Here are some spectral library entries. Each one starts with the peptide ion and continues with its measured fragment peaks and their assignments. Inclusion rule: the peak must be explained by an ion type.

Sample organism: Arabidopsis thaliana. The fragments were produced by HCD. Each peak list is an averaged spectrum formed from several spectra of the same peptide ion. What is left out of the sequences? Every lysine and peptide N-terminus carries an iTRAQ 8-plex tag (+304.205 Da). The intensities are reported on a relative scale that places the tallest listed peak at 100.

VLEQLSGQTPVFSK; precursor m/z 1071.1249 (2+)
305.207 = 15.5 <whole tag>
376.283 = 17.1 <a1>
404.277 = 100.0 <b1>
451.310 = 13.8 <y1>
517.360 = 35.0 <b2>
538.348 = 13.0 <y2>
646.403 = 38.7 <b3>
685.406 = 12.2 <y3>
746.468 = 8.8 <a4>
774.461 = 41.2 <b4>
881.532 = 16.1 <y5>
887.549 = 11.6 <b5>
Estimated probability: 99%